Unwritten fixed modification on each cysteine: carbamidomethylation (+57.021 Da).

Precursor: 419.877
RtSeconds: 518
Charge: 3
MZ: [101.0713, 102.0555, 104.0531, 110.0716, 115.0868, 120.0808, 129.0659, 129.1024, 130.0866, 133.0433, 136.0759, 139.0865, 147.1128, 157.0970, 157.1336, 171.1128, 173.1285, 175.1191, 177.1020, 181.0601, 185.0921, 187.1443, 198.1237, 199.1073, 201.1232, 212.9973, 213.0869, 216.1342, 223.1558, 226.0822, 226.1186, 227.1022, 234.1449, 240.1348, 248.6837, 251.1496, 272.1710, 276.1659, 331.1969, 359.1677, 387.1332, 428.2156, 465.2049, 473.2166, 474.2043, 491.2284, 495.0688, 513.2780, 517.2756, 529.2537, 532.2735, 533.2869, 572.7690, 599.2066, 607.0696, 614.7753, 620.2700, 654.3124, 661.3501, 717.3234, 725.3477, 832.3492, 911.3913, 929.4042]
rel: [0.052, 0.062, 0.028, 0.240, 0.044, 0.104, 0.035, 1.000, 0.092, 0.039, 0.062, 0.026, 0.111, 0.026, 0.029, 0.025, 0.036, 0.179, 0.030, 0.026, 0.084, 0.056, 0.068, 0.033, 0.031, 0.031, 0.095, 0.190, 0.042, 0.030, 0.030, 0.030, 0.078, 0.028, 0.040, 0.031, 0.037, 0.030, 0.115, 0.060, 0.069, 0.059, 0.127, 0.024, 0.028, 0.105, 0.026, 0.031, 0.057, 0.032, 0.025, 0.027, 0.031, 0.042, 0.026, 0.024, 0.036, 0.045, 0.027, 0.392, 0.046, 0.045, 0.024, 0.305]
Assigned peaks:
y1	147.1128
y2	234.1449
y3	331.1969
y4	491.2284
y5	620.2700
y6	717.3234
y6++	359.1677
y7	832.3492
y8	929.4042
y8++	465.2049
y9++	529.2537
y10++	572.7690
b2	201.1232
y1-H2O	129.1024
y1-NH3	130.0866
y2-H2O	216.1342
y3-H2O++	157.0970
y4-H2O	473.2166
y4-NH3	474.2043
y8-H2O	911.3913
a2	173.1285
int PEC	387.1332
int SKPD	428.2156
imm. E	102.0555
imm. C(cam)	133.0433
Best hit: ISKPDPECPSK
Match probability: 0.99
Mods: only the fixed ones
Molecular formula: C53H88N14O19S
Calculated mass: 1256.6071 Da
Cleavages seen: 10 of 10
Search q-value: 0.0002
From protein: Protein ECM21 (ECM21, P38167)
Measured neutral mass: 1256.609 Da
Residues whose order the peaks leave open: none

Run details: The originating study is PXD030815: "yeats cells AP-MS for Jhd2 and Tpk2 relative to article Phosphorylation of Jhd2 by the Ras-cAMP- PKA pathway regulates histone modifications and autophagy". The sample originates from Saccharomyces cerevisiae. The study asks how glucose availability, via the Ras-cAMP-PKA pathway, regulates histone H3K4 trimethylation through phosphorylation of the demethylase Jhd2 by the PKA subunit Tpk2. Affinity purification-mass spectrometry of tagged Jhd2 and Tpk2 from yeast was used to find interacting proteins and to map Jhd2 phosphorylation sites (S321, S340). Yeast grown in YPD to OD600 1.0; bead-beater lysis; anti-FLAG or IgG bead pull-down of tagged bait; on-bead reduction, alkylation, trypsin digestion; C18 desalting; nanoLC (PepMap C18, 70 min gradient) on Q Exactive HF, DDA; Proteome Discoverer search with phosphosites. Sample details: material: affinity-purified protein complexes from cell lysate; medium: YPD rich medium; time: grown to OD600 1.0; extract: anti-FLAG or IgG bead affinity purification, on-bead trypsin digest. The peptides come from proteins digested with trypsin. Run on Q Exactive HF, fragmented with HCD.